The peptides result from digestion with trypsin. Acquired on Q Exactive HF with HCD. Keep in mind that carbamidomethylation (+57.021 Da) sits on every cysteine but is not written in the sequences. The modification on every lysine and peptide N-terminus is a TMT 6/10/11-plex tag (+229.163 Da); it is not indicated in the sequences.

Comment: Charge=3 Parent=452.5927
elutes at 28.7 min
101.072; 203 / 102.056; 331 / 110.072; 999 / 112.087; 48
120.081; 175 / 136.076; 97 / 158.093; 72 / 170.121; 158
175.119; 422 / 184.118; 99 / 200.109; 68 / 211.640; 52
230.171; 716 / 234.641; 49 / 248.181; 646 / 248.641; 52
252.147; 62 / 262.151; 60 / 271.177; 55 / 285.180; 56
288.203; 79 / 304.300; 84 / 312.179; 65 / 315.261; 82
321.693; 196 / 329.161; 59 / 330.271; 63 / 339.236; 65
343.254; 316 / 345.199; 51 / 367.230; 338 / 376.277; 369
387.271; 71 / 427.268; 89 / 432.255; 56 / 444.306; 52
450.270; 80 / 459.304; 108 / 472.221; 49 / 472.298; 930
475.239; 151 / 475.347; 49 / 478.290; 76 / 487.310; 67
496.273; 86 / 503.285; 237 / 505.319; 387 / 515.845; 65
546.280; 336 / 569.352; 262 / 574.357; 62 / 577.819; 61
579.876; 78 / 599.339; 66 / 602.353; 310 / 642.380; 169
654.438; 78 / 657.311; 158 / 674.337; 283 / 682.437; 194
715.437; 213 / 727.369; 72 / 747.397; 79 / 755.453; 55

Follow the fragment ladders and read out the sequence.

The neutral mass of the precursor (m/z 452.5927, 3+) is 1354.756 Da.

Starting from water plus a proton (19.018), the y series reads from the C-terminus:
y1 175.119: +156.101 = R
y2 312.179: +137.060 = H
y3 475.239: +163.060 = Y
y4 546.280: +71.041 = A
y5 674.337: +128.057 = Q
Intact peptide (MH+) less the final y ion: 681.43 = an unread stretch

The b ladder begins at 1.007 (a proton) and is read from the N-terminus:
b1 343.254: +342.247 = L/I with the terminal +229.16
b2 472.298: +129.044 = E
b3 569.352: +97.054 = P
b4 682.437: +113.085 = L/I

Peptide matched to the spectrum: LEPLQAYHR, computed mass 1354.756 Da. The ladders do not distinguish L from I.

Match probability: 0.99
Marked peaks: {"101.072": "Imm-Q", "102.056": "Imm-E", "110.072": "Imm-H", "112.087": "Imm-R-NH3", "136.076": "Imm-Y", "158.093": "y1-NH3", "175.119": "y1", "230.171": "cleaved tag", "312.179": "y2", "315.261": "a1", "329.161": "y5-NH3++", "343.254": "b1", "444.306": "a2", "472.298": "b2", "475.239": "y3", "546.280": "y4", "569.352": "b3", "654.438": "a4", "657.311": "y5-NH3", "674.337": "y5", "682.437": "b4"}